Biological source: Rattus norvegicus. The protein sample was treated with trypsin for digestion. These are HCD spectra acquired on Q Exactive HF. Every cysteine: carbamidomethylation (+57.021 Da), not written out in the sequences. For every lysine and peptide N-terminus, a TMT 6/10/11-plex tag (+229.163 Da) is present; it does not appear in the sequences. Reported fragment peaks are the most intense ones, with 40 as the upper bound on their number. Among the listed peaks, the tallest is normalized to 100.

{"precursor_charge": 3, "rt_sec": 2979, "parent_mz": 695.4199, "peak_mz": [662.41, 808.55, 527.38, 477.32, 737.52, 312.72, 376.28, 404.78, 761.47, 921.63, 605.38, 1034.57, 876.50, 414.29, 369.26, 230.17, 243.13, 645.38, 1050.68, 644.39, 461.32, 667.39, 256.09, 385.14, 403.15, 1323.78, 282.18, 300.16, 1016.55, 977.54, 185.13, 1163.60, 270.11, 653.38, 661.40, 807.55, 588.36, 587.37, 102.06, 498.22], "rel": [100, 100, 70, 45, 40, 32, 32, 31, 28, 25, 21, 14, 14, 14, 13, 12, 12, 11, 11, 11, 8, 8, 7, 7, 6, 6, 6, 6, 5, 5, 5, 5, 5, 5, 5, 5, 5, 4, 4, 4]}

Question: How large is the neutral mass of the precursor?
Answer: 2083.238 Da; that is (m/z − 1.00728) times 3.

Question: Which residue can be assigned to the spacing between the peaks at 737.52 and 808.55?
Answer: The spacing of 71.03 matches alanine (A), whose residue mass is 71.04.

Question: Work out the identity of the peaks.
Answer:
imm(E): 102.06
LA internal: 185.13
whole tag: 230.17
LE internal: 243.13
PLA internal: 282.18
LEG internal: 300.16
y1+: 376.28
EGTD internal: 403.15
b2+: 414.29
y2+: 477.32
b3+: 527.38
y3-H2O+: 587.37
y3-NH3+: 588.36
y3+: 605.38
y4-H2O+: 644.39
y4-NH3+: 645.38
y4+: 662.41
b5+: 737.52
y5+: 761.47
b6+: 808.55
y6+: 876.50
b7+: 921.63
y7+: 977.54
y8-H2O+: 1016.55
y8+: 1034.57
b8+: 1050.68
b11+: 1323.78

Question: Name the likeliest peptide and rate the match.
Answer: ALLPLALEGTDVGQTK [0.99]

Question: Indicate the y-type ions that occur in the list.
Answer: y1, y2, y3, y4, y5, y6, y7 and y8.

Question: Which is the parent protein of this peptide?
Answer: Protein unc-45 homolog A (Unc45a, Q32PZ3), residues 692 to 707.